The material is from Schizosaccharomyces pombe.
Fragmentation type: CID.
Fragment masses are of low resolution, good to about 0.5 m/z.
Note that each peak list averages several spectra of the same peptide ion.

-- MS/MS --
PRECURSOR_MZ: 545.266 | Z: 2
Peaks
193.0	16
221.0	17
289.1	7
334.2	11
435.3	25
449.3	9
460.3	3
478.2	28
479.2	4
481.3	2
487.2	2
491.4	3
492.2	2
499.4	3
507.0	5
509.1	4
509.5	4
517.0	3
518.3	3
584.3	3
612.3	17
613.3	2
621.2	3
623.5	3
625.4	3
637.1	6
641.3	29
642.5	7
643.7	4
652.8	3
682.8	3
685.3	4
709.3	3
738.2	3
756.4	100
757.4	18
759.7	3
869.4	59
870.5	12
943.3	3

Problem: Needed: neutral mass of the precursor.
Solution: Result 1088.517 Da; calc: (m/z − 1.00728) × 2.

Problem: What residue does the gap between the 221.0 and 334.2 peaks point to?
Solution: With a residue mass of 113.1, leucine or isoleucine (L/I) matches the gap of 113.2.

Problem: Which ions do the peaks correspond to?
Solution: 478.2 (y4), 641.3 (y5), 756.4 (y6), 869.4 (y7), 435.3 (y7(2+)), 221.0 (b2), 334.2 (b3), 449.3 (b4), 612.3 (b5), 709.3 (b6), 943.3 (b8), 460.3 (y4-H2O), 193.0 (a2), 584.3 (a5), 479.2 (y4 isotope), 613.3 (b5 isotope), 757.4 (y6 isotope), 870.5 (y7 isotope)

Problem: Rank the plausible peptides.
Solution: GYIDYPFSK
Assignment confidence: 99%